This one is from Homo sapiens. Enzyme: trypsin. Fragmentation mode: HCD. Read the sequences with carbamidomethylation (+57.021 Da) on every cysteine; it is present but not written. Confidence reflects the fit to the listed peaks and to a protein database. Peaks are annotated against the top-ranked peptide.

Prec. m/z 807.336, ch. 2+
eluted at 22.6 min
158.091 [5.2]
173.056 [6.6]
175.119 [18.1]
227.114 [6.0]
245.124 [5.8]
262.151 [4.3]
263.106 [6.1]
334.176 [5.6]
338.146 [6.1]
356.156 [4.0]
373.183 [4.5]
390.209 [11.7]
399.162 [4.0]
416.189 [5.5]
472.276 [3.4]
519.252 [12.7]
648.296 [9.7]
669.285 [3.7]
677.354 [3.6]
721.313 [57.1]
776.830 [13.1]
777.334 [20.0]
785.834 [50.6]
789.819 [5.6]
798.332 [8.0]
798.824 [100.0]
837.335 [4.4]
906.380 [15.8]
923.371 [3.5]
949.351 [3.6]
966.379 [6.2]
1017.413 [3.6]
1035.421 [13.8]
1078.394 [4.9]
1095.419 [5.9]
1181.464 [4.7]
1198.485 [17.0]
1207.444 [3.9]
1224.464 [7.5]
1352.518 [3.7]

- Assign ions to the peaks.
  y1 +R: 175.119
y2 +S: 262.151
y3 +Q: 390.209
y4 +E: 519.252
y5 +E: 648.296
y6 +E: 777.334
y7 +E: 906.380
y8 +E: 1035.421
y9 +Y: 1198.485
y11++ +SR: 721.313
b1 +(carb)-E: 173.056
b3 +SR: 416.189
b6 +YEE: 837.335
b7 +E: 966.379
b8 +E: 1095.419
b9 +E: 1224.464
b10 +Q: 1352.518
y1-NH3: 158.091
y2-NH3: 245.124
y3-NH3: 373.183
y8-H2O: 1017.413
y9-NH3: 1181.464
y10-NH3++: 669.285
b3-NH3: 399.162
b7-NH3: 949.351
b8-NH3: 1078.394
b9-NH3: 1207.444
p-H2O++: 798.332
p-NH3++: 798.824

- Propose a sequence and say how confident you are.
  (carb)-ESRYEEEEEQSR
Confidence: 99%

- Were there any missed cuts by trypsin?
  After R3; 1 in total.

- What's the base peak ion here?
  mz=798.824; ion=p-NH3++; description=the whole peptide after loss of ammonia

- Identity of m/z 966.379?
  m/z 966.379: b7, the first 7 residues (ESRYEEE), charge 1+.

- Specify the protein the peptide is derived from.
  FACT complex subunit SPT16 (SUPT16H, Q9Y5B9), residues 1003 to 1014.